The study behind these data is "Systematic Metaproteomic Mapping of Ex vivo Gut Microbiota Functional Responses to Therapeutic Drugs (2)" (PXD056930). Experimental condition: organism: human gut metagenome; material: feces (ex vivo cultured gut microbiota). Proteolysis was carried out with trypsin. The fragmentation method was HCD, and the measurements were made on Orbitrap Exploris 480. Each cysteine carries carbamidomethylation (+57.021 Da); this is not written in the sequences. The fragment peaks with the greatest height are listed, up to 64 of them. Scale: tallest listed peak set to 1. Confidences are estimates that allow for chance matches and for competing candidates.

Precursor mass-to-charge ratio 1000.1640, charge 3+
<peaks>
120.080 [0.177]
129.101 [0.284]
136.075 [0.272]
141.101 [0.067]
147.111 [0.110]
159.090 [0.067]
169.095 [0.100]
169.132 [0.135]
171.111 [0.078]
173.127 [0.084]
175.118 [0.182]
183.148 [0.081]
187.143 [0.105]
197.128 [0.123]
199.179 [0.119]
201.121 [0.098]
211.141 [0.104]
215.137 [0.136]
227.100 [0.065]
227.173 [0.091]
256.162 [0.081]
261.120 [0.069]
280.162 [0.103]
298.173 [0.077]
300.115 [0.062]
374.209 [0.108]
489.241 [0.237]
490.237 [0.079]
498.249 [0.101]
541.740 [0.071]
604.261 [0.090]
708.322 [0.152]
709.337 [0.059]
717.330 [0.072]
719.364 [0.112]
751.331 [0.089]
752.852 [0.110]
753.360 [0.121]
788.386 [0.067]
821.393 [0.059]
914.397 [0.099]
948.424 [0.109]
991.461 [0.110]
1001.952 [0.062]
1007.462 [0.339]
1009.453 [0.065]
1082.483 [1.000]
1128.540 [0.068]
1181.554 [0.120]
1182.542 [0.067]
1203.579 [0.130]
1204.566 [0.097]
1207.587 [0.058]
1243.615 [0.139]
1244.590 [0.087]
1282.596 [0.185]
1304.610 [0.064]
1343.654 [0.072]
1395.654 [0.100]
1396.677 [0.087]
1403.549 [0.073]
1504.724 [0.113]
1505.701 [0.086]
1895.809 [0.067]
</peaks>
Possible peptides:
  KTAEDYLGEPVTEAVITVPAYFN[Deamidated]DAQR | 99%
Formula: C134H204N32O46
Monoisotopic mass: 2997.4607 Da
Bonds covered: 16 of 26
Fragment ions:
- 120.080: imm F
- 136.075: imm Y
- 141.101: int. PA-CO
- 169.095: int. PA
- 169.132: int. PV-CO
- 171.111: int. LG
- 173.127: int. VT-CO
- 175.118: y1
- 187.143: int. IT-CO
- 197.128: int. PV
- 201.121: int. VT
- 215.137: int. IT
- 227.100: int. EP
- 280.162: int. PVT-H2O
- 298.173: int. PVT
- 374.209: y3
- 489.241: y4
- 498.249: int. PVTEA
- 541.740: y9 2+
- 604.261: y5
- 708.322: b6
- 717.330: b13 2+
- 751.331: y6
- 752.852: b14 2+
- 753.360: b14 2+ isotope
- 821.393: b7
- 914.397: y7
- 1007.462: b9
- 1082.483: y9
- 1181.554: y10
- 1203.579: b11
- 1282.596: y11
- 1304.610: b24-NH3 2+
- 1395.654: y12
- 1504.724: b14